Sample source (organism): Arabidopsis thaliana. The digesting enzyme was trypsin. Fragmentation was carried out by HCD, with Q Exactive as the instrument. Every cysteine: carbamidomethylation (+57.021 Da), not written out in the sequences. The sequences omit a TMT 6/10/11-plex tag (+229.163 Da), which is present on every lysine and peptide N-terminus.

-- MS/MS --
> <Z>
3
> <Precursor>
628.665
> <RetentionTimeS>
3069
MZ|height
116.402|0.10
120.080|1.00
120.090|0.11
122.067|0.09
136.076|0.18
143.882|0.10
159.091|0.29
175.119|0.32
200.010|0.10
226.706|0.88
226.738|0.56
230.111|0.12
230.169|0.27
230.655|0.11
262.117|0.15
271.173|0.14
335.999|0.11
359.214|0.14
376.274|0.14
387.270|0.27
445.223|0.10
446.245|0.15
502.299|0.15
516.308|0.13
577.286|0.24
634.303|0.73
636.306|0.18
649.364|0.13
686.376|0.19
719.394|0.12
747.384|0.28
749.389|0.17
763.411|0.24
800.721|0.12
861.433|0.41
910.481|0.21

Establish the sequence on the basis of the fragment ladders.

Taking the precursor at m/z 628.665 with its charge of 3+, we get a neutral mass of 1882.973 Da.

Start at 19.018 (water plus a proton) and follow the y series from the C-terminus:
y1 175.119: +156.101 = R
y3 387.270: +212.151 = possibly L/I + V (order not shown)
y4 502.299: +115.029 = D
y5 649.364: +147.065 = F
y6 763.411: +114.047 = N
y7 910.481: +147.070 = F
Mass difference, last y ion to MH+: 973.50 = a stretch that the mass alone does not identify

From the N-terminus, the b series, with one proton (1.007) as its origin:
b1 359.214: +358.207 = E with the terminal +229.16
b2 446.245: +87.031 = S
b3 577.286: +131.041 = M
b4 634.303: +57.017 = G
b5 747.384: +113.081 = L/I
b6 861.433: +114.049 = N

Joining the ladders at b 861.433 and y 910.481: 113.07 = L/I

The steps fix ESMGLNLFNFD[gap 212.151]R, where a mass stands for residues that they leave open. L = Leu or Ile.

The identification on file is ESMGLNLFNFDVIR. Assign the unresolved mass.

212.151: VI, 212.152 by calculation
Its calculated mass is 1882.981 Da, and the precursor gives 1882.973.

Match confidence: secure
Ions assigned: {"120.080": "F immonium", "175.119": "y1+", "230.169": "tag ion", "262.117": "int(FN)", "271.173": "y2-NH3+", "359.214": "b1+", "387.270": "y3+", "446.245": "b2+", "502.299": "y4+", "577.286": "b3+", "634.303": "b4+", "649.364": "y5+", "719.394": "a5+", "747.384": "b5+", "763.411": "y6+", "861.433": "b6+", "910.481": "y7+"}